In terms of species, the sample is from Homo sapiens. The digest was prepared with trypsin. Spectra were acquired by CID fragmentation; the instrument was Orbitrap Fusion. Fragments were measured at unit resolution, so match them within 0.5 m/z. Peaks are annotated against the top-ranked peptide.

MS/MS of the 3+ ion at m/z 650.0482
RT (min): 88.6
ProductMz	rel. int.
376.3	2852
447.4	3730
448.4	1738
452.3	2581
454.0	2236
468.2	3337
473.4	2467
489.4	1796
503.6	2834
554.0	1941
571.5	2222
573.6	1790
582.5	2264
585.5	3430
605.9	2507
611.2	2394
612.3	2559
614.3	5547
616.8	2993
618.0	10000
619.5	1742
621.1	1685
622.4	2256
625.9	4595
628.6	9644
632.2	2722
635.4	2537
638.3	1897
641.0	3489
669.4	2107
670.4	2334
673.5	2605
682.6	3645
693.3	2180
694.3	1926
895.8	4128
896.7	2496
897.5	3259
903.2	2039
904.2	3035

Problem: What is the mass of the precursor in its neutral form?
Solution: First m/z − 1.00728, then × 3: 1947.123 Da.

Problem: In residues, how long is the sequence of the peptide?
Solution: It contains 14 residues.

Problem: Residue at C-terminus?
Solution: Arginine [R].

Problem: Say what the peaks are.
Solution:
585.5	y(5)
468.2	b(4)²⁺
503.6	b(5)²⁺ +A
554.0	b(6)²⁺ +T
582.5	b(7)²⁺ +G
625.9	b(8)²⁺ +S
682.6	b(9)²⁺ +I
573.6	y(11)²⁺ or b(7)-H2O²⁺
616.8	y(12)²⁺ or b(8)-H2O²⁺

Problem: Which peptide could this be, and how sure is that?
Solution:
1. (+229.16)-K(+229.16)ESMATGSIPITVR 99%

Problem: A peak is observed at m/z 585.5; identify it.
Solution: The peak at m/z 585.5 is y(5): the last 5 residues (PITVR), charge 1+.

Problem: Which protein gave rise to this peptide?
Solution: DNA replication licensing factor MCM2 (MCM2, P49736), residues 752 to 765.

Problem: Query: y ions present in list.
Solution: y5.

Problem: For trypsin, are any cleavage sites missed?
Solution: 1, after K1.